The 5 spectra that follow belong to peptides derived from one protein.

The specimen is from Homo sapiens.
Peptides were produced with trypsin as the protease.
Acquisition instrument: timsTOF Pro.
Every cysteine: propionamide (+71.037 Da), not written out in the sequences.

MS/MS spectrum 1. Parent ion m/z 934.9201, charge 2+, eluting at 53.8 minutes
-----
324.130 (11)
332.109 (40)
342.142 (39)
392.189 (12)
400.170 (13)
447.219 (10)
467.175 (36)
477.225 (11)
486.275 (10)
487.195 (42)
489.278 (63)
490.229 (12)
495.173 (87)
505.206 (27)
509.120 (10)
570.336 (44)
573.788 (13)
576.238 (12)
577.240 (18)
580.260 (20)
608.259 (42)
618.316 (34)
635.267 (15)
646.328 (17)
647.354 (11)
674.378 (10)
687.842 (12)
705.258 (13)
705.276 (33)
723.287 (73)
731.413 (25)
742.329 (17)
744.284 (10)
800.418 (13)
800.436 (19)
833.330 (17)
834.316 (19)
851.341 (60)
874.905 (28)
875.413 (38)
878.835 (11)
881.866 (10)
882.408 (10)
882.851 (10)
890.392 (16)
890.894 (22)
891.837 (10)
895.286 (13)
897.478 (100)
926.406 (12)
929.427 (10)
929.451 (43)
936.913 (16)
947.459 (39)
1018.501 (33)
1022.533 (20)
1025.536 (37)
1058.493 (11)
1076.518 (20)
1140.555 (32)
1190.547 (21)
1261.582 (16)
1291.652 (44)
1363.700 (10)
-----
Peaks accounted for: 489.278 [y4], 618.316 [y5], 731.413 [y6], 1018.501 [y8], 573.788 [y9^2], 1261.582 [y10], 687.842 [y11^2], 332.109 [b3], 495.173 [b4], 608.259 [b5], 723.287 [b6], 851.341 [b7], 705.276 [b6-H2O], 833.330 [b7-H2O], 834.316 [b7-NH3], 467.175 [a4], 580.260 [a5], 926.406 [precursor-NH3^2]
Candidate sequences:
1) TDDYLDQP[Oxidation]CLETVNR - 0.90

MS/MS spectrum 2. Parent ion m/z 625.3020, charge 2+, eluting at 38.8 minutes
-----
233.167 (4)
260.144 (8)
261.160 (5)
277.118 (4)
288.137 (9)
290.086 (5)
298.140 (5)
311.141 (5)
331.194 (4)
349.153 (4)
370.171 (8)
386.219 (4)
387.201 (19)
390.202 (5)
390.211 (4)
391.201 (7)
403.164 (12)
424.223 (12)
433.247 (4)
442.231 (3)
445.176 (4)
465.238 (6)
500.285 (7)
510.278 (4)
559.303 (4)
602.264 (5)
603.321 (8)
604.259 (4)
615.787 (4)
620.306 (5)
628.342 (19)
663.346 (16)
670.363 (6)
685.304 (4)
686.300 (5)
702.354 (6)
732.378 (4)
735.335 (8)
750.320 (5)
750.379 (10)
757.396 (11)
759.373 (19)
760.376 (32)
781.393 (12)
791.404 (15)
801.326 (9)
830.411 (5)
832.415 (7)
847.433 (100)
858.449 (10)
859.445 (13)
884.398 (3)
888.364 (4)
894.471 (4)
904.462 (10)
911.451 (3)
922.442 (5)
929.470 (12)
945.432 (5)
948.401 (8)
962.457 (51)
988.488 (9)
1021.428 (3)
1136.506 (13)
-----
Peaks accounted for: 387.201 [y3], 500.285 [y4], 663.346 [y5], 750.379 [y6], 847.433 [y7], 424.223 [y7^2], 962.457 [y8], 1136.506 [y9], 288.137 [b2], 403.164 [b3], 750.320 [b6], 370.171 [y3-NH3], 732.378 [y6-H2O], 830.411 [y7-NH3], 945.432 [y8-NH3], 260.144 [a2]
Candidate sequences:
1) ICDPSYIPDR - 0.99

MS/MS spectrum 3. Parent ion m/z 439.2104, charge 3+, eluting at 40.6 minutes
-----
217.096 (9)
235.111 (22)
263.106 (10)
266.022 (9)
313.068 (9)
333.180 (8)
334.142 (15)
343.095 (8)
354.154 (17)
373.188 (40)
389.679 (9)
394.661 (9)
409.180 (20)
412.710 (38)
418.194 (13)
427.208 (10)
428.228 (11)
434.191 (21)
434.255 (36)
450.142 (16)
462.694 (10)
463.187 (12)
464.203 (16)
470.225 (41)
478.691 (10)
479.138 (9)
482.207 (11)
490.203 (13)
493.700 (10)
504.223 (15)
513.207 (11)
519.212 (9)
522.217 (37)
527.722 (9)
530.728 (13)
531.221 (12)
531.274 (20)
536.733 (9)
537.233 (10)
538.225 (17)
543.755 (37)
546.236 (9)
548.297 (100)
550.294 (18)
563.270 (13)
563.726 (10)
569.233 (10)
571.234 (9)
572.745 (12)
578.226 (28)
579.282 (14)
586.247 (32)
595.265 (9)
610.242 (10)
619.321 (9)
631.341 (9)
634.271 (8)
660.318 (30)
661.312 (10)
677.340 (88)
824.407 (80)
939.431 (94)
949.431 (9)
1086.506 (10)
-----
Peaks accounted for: 434.255 [y3], 548.297 [y4], 677.340 [y5], 824.407 [y6], 412.710 [y6^2], 939.431 [y7], 470.225 [y7^2], 1086.506 [y8], 543.755 [y8^2], 579.282 [y9^2], 531.274 [y4-NH3], 660.318 [y5-NH3], 334.142 [int. AFD]
Candidate sequences:
1) GTAFDFENMKR - 0.99

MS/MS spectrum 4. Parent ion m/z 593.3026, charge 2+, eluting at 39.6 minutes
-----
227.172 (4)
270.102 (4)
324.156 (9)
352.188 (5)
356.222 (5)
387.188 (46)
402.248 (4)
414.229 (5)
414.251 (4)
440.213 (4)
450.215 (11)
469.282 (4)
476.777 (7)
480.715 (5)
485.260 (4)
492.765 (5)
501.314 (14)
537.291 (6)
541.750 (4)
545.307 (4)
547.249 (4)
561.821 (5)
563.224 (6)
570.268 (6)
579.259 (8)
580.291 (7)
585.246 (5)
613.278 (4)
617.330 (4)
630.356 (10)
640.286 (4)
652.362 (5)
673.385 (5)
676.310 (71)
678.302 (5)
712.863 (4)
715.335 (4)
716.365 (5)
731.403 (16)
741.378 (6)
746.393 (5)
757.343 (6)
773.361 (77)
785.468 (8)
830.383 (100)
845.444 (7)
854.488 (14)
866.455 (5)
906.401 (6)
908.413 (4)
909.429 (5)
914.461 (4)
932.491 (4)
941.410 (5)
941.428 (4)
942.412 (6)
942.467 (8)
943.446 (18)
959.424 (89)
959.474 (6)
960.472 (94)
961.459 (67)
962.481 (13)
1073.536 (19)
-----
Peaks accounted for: 450.215 [y4], 579.259 [y5], 676.310 [y6], 773.361 [y7], 387.188 [y7^2], 830.383 [y8], 959.424 [y9], 227.172 [b2], 356.222 [b3], 941.410 [y9-H2O], 942.412 [y9-NH3], 324.156 [int. PPE]
Candidate sequences:
1) LLEGPPESMGR - 0.99

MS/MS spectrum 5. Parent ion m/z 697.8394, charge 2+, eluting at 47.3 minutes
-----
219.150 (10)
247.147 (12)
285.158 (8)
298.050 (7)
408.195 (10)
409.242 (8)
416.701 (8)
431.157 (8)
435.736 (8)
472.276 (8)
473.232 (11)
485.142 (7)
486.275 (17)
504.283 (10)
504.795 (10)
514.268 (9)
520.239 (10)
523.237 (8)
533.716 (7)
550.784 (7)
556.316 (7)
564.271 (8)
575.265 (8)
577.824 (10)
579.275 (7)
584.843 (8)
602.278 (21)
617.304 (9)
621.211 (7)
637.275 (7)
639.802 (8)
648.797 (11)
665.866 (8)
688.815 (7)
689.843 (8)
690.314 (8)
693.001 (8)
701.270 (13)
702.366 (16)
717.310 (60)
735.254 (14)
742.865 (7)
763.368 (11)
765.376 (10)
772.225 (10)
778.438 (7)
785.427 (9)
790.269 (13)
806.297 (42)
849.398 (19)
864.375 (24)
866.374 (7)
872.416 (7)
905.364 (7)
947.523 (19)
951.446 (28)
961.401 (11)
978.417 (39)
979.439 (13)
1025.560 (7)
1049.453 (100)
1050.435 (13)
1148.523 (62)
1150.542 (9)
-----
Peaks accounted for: 473.232 [y4], 602.278 [y5], 717.310 [y6], 864.375 [y7], 978.417 [y8], 1049.453 [y9], 1148.523 [y10], 247.147 [b2], 514.268 [b5-NH3], 219.150 [a2], 285.158 [int. VAN]
Candidate sequences:
1) VFVANFDENDPK - 0.99

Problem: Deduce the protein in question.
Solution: Rab GDP dissociation inhibitor alpha (GDI1, P31150).

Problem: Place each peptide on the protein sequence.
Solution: LLEGPPESMGR (58-68), VFVANFDENDPK (145-156), TDDYLDQPCLETVNR (194-208), ICDPSYIPDR (281-290), GTAFDFENMKR (426-436).

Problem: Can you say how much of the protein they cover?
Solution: Coverage: 59 of 447 residues, 13%.